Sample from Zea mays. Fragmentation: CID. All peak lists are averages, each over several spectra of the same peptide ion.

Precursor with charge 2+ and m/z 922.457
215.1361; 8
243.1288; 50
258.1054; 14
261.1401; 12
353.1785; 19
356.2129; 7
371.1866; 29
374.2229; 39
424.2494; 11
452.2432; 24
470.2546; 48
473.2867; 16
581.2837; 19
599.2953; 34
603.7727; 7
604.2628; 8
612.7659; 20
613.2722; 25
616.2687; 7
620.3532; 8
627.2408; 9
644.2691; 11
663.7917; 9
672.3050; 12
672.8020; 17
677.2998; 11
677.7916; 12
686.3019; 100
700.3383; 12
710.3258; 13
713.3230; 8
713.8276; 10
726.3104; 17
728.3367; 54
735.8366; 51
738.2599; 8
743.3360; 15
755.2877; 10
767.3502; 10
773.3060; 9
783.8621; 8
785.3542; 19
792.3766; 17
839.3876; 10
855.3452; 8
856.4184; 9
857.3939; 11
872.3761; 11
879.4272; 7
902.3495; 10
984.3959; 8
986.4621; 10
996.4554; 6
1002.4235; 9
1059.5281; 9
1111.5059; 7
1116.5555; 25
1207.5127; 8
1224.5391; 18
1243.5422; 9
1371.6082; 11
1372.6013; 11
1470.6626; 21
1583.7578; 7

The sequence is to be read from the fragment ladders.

The precursor has m/z 922.457 and charge 2+, which gives a neutral mass of 1842.899 Da.

Start at 19.018 (water plus a proton) and follow the y series from the C-terminus:
y2 261.1401: +242.1223 = possibly E + L/I, or K + N (order not shown)
y3 374.2229: +113.0828 = L/I
y4 473.2867: +99.0638 = V
y5 620.3532: +147.0665 = F
y ion 1059.5281: +439.1749 = an unresolved gap
y ion 1116.5555: +57.0274 = G
MH+ minus the last y ion: 727.35 = an unresolved gap

b ladder, read from the N-terminal end, beginning with a proton (1.007):
b2 258.1054: +257.0981 = possibly A + W, or E + Q (order not shown)
b3 371.1866: +113.0812 = L/I
b4 470.2546: +99.0680 = V
b5 599.2953: +129.0407 = E
b6 728.3367: +129.0414 = E
b7 785.3542: +57.0175 = G
b9 996.4554: +211.1012 = possibly N + P (order not shown)
b11 1224.5391: +228.0837 = possibly M + P, or N + N (order not shown)
b12 1371.6082: +147.0691 = F
b13 1470.6626: +99.0544 = V
b14 1583.7578: +113.0952 = L/I
From the final b ion to the whole peptide (MH+ minus water): 242.14 = possibly E + L/I, or K + N (order not shown)

The steps fix {257.0981}LVEEG{211.1012}{228.0837}FVL{242.1223}, where a mass stands for residues that they leave open. Mass does not tell L from I, so L stands for either.

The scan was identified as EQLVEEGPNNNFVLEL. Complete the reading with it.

EQ weighs 257.101, for the gap of 257.0981.
PN weighs 211.096, for the gap of 211.1012.
NN weighs 228.086, for the gap of 228.0837.
EL weighs 242.127, for the gap of 242.1223.
Total: 1842.900 Da calculated, 1842.899 Da from the precursor.

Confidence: almost certain
Matched peaks: 243.1288 -> y2-H2O, 258.1054 -> b2, 261.1401 -> y2, 353.1785 -> b3-H2O, 356.2129 -> y3-H2O, 371.1866 -> b3, 374.2229 -> y3, 452.2432 -> b4-H2O, 470.2546 -> b4, 473.2867 -> y4, 581.2837 -> b5-H2O, 599.2953 -> b5, 620.3532 -> y5, 700.3383 -> a6, 710.3258 -> b6-H2O, 728.3367 -> b6, 767.3502 -> b7-H2O, 785.3542 -> b7, 996.4554 -> b9, 1059.5281 -> y9, 1116.5555 -> y10, 1207.5127 -> b11-NH3, 1224.5391 -> b11, 1371.6082 -> b12, 1372.6013 -> b12 M+1, 1470.6626 -> b13, 1583.7578 -> b14